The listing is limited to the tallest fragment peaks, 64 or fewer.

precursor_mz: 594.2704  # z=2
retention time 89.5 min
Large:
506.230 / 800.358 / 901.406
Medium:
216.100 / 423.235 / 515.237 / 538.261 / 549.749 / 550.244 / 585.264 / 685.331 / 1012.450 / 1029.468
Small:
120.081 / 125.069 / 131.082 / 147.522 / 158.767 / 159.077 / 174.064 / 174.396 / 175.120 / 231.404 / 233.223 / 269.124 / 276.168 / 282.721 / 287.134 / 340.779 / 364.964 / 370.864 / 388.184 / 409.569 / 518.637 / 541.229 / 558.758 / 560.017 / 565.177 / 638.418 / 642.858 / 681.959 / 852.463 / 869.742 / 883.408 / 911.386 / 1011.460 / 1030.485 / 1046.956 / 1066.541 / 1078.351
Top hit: ASQTDFDFTR
Chance of being right: 99%
Molecular formula: C51H74N14O19
Theoretical neutral mass: 1186.5255 Da
Mass error: +0.7 ppm
Share of listed intensity explained: 80%
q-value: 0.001
Termini: one end was not made by the enzyme
Peak identities:
mz,ion
120.081,Imm-F
131.082,a2
159.077,b2
175.120,y1
216.100,int SQ
269.124,b3-H2O
276.168,y2
287.134,b3
388.184,b4
423.235,y3
506.230,y8-H2O++
515.237,y8++
538.261,y4
549.749,y9-H2O++
550.244,y9-NH3++
558.758,y9++
585.264,precursor-H2O++
685.331,y5
800.358,y6
883.408,y7-H2O
901.406,y7
1011.460,y8-H2O
1012.450,y8-NH3
1029.468,y8

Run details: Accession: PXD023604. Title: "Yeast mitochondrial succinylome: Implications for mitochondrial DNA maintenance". This sample is of Saccharomyces cerevisiae origin. The study maps lysine succinylation of proteins in purified mitochondria of Saccharomyces cerevisiae. Mitoplasts from wild type and an LSC1 deletion strain (succinyl-CoA ligase subunit) were analysed in biological triplicates, with anti-succinyllysine enrichment and a protein background aliquot. Recorded for this sample: material: mitochondria (mitoplasts); genotype: wild type; extract: anti-succinyllysine enrichment. The enzyme used for digestion was trypsin. Which instrument and fragmentation? LTQ Orbitrap Elite and HCD.